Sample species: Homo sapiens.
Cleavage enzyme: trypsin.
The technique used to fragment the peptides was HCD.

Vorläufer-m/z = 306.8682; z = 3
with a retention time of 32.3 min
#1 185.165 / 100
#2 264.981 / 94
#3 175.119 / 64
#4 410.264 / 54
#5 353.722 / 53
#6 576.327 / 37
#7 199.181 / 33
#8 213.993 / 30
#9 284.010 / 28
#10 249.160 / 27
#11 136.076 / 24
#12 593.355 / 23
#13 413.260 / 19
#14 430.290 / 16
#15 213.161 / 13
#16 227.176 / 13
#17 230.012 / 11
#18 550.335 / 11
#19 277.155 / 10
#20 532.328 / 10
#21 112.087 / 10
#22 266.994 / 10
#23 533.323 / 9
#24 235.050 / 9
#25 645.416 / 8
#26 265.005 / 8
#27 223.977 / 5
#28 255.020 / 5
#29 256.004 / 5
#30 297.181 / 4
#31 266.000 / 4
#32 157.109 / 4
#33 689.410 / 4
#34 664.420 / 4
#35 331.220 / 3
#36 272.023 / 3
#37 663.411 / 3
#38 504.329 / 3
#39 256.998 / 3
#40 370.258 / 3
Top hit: VLLYVRR [0.98]
PTMs: none
Share of listed intensity explained: 67%
Residues the ladder does not order: none
Fragment assignments:
#1 185.165 / 100 <a2>
#2 264.981 / 94 <?>
#3 175.119 / 64 <y1>
#4 410.264 / 54 <y6++>
#5 353.722 / 53 <y5++>
#6 576.327 / 37 <y4-NH3>
#7 199.181 / 33 <int LL-CO>
#8 213.993 / 30 <?>
#9 284.010 / 28 <?>
#10 249.160 / 27 <int LY-CO>
#11 136.076 / 24 <immonium Y>
#12 593.355 / 23 <y4>
#13 413.260 / 19 <y3-NH3>
#14 430.290 / 16 <y3>
#15 213.161 / 13 <b2>
#16 227.176 / 13 <int LL>
#17 230.012 / 11 <?>
#18 550.335 / 11 <?>
#19 277.155 / 10 <int LY>
#20 532.328 / 10 <int LYVR>
#21 112.087 / 10 <immonium R-NH3>
#22 266.994 / 10 <?>
#23 533.323 / 9 <?>
#24 235.050 / 9 <?>
#25 645.416 / 8 <?>
#26 265.005 / 8 <?>
#27 223.977 / 5 <?>
#28 255.020 / 5 <?>
#29 256.004 / 5 <?>
#30 297.181 / 4 <y4++>
#31 266.000 / 4 <?>
#32 157.109 / 4 <y1-H2O>
#33 689.410 / 4 <y5-NH3>
#34 664.420 / 4 <?>
#35 331.220 / 3 <y2>
#36 272.023 / 3 <?>
#37 663.411 / 3 <?>
#38 504.329 / 3 <?>
#39 256.998 / 3 <?>
#40 370.258 / 3 <?>